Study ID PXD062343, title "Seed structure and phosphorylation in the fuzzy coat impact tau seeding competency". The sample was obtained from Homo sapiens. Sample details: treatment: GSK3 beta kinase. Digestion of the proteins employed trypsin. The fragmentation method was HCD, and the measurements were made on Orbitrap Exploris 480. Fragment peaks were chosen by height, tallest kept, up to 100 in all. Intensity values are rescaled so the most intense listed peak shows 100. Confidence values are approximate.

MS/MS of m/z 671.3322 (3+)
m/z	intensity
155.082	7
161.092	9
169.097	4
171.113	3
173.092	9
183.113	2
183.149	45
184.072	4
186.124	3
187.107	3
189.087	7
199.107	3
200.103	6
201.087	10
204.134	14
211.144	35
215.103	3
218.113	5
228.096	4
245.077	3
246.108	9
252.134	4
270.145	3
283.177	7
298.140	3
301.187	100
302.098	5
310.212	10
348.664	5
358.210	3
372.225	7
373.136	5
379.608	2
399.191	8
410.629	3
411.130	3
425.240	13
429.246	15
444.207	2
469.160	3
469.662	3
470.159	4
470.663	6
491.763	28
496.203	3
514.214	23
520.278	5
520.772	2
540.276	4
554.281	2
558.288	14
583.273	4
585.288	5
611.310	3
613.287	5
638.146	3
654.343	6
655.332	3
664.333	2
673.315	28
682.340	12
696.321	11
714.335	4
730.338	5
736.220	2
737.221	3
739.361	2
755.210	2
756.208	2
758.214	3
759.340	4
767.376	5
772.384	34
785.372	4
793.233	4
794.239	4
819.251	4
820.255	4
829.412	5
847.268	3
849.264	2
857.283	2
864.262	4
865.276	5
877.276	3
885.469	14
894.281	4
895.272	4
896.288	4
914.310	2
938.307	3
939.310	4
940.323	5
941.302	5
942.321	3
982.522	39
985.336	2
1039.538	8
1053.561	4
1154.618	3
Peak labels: y2 (204.134), y3 (301.187), y4 (372.225), y5 (429.246), y6 (558.288), y7 (673.315), y8 (772.384), y9 (885.469), y10 (982.522), y10(2+) (491.763), y11 (1053.561), b2 (246.108), b4 (444.207), y2-18 (186.124), y2-17 (187.107), y3-18 (283.177), y6-18 (540.276), b2-18 (228.096), a2 (218.113), int PG (155.082), int AP (169.097), int TP-28 (171.113), int TA (173.092), int PL-28 (183.149), int TP (199.107), int AE (201.087), int PL (211.144), int DV (215.103), int ED (245.077), int PTA-18 (252.134), int PTA (270.145), int DEG (302.098), int PLV (310.212), int DEGA (373.136), int PTAE (399.191), int PLVD (425.240), int PTAED (514.214), int PLVDE (554.281), int PTAEDV (613.287)
Best hit: (cam)-STPTAEDVTAPLVDEGAPGK
Est. probability: 70%